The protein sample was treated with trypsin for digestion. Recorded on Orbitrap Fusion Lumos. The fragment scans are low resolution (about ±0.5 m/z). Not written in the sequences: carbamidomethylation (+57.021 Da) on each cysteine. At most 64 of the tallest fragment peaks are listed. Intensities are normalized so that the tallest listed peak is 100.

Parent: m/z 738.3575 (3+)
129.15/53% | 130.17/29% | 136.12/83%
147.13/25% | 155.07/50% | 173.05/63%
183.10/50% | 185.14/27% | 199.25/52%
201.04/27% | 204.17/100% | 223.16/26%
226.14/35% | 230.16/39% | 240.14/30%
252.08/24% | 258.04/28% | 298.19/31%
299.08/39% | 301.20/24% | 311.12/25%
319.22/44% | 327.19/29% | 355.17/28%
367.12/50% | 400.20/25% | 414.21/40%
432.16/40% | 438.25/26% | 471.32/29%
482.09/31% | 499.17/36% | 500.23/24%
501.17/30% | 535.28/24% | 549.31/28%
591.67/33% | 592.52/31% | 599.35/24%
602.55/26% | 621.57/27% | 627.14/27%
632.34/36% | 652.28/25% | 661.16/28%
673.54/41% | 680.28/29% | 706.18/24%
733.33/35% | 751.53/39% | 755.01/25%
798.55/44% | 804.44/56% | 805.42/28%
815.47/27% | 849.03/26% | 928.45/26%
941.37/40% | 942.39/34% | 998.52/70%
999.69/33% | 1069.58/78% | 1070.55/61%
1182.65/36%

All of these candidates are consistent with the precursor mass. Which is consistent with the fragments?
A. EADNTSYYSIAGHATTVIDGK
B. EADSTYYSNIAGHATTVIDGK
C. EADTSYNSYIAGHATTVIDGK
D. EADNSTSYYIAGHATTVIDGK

D fits best. b and y ion matches: 18 for A, 17 for B, 18 for C and 21 for D.

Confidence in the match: confident, 99%
Peak assignments: 129.15 (y(1)-H2O), 136.12 (Y immonium), 147.13 (y(1)), 173.05 (a(2)), 183.10 (b(2)-H2O), 201.04 (b(2)), 204.17 (y(2)), 301.20 (y(3)-H2O), 319.22 (y(3)), 432.16 (y(4)), 471.32 (y(9)++), 535.28 (y(11)++), 591.67 (y(12)++), 599.35 (b(11)-H2O++), 632.34 (y(6)), 673.54 (y(13)++), 733.33 (y(7)), 755.01 (y(14)++), 798.55 (y(15)++), 804.44 (y(8)), 805.42 (y(8) isotope), 849.03 (y(16)++), 941.37 (y(9)), 998.52 (y(10)), 999.69 (y(10) isotope), 1069.58 (y(11)), 1070.55 (y(11) isotope), 1182.65 (y(12))